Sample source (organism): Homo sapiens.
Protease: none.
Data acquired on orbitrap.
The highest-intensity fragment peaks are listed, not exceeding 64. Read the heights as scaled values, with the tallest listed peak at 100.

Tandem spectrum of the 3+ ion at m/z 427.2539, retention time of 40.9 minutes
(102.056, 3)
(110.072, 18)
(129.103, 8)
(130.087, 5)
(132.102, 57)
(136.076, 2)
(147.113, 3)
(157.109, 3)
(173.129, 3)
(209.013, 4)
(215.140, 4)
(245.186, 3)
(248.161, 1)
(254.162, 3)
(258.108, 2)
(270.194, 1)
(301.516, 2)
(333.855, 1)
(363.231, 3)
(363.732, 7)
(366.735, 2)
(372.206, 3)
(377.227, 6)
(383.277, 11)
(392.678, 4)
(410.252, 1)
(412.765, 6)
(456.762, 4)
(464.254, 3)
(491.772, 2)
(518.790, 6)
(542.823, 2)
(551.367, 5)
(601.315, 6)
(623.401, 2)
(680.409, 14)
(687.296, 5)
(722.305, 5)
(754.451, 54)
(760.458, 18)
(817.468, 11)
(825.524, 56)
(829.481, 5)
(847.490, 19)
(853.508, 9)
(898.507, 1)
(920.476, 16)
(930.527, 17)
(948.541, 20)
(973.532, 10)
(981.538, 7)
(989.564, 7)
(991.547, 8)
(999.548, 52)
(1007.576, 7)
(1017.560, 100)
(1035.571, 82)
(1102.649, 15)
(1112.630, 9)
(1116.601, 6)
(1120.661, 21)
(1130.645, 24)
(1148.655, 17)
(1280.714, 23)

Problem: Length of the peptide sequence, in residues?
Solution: Length: 11 residues.

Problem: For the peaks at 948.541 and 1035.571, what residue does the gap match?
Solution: The gap amounts to 87.030; the matching residue is serine (S) at residue mass 87.032.

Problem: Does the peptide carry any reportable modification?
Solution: No, there is none to report.

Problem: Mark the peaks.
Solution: 132.102 y(1) +L | 245.186 y(2) +I | 898.507 y(8) | 254.162 b(2) +RP | 623.401 b(5) +KLQ | 760.458 b(6) +H | 847.490 b(7) +S | 948.541 b(8) +T | 1035.571 b(9) +S | 1148.655 b(10) +I | 829.481 b(7)-H2O | 930.527 b(8)-H2O | 1017.560 b(9)-H2O | 1130.645 b(10)-H2O | 1007.576 a(9) | 1120.661 a(10) | 110.072 imm H

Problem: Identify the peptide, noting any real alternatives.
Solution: {"RPKLQHSTSIL": "99%"}

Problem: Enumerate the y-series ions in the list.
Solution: y1, y2 and y8.

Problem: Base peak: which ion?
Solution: The ion b(9)-H2O accounts for m/z 1017.560: the first 9 residues (RPKLQHSTS), charge 1+ after loss of water.